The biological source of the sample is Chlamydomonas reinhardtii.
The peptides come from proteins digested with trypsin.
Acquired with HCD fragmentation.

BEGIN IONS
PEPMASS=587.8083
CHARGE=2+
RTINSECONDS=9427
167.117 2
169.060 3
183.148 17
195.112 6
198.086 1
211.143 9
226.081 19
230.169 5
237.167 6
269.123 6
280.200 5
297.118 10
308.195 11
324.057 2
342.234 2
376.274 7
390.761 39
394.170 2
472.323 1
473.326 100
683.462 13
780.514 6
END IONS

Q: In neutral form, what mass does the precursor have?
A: Computed: 1173.602 Da. Method: (m/z − 1.00728) × 2.

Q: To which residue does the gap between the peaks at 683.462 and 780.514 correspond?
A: The two peaks differ by 97.052; this matches proline (P), residue mass 97.053.

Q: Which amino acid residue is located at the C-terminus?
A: Lysine [K].

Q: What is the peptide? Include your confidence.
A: [Acetyl]-S[Phospho]GGAPPIPK[TMT6plex]
Confidence: high

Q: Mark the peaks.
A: 167.117 int(PP-CO), 169.060 b2-H3PO4, 183.148 int(PI-CO), 195.112 int(PP), 211.143 int(PI), 226.081 b3-H3PO4, 230.169 whole tag, 297.118 b4-H3PO4, 308.195 int(PPI), 324.057 b3, 342.234 y4 2+, 376.274 y1, 390.761 y5 2+, 394.170 b5-H3PO4, 473.326 y2, 683.462 y4, 780.514 y5

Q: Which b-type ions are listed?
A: b3.

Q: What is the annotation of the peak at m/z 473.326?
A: The identity of the m/z 473.326 peak is y2: the last 2 residues (PK), charge 1+.

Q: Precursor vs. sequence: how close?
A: Theory gives m/z 587.8072; the error is then +1.9 ppm.